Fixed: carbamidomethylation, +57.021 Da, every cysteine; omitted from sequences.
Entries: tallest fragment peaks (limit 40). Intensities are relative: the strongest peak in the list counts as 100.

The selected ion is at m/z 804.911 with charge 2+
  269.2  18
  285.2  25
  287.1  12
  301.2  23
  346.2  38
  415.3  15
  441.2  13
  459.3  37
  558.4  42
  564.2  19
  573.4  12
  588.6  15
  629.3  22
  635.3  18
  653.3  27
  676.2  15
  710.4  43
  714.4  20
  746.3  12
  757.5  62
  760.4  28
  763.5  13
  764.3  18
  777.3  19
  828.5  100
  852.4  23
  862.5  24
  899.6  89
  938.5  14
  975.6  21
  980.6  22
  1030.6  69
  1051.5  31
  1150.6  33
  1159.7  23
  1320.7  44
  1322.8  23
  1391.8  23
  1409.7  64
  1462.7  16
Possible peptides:
#1 AQSYEMAAQAVLGAAK (firm, 99%)
Bond coverage: 14 of 15 | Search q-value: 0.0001 | Measured neutral mass: 1607.807 Da | Order not shown by the fragments: A1-Q2
Annotation: 346.2 -> y4 | 459.3 -> y5 | 558.4 -> y6 | 629.3 -> y7 | 757.5 -> y8 | 828.5 -> y9 | 899.6 -> y10 | 1030.6 -> y11 | 1159.7 -> y12 | 1322.8 -> y13 | 1409.7 -> y14 | 287.1 -> b3 | 710.4 -> b6 | 852.4 -> b8 | 980.6 -> b9 | 1051.5 -> b10 | 1150.6 -> b11 | 1320.7 -> b13 | 1391.8 -> b14 | 1462.7 -> b15 | 760.4 -> y15-H2O^2 | 269.2 -> b3-H2O | 764.3 -> b7-NH3

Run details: The sample was taken from Leishmania donovani. The sample: strain: HU3; material: promastigote cells; time: mid-logarithmic growth phase; medium: RPMI with 10% fetal bovine serum and hemin. Proteolysis: trypsin. The spectra were recorded on LTQ Orbitrap Velos. Expect fragment mass errors of up to 0.5 m/z.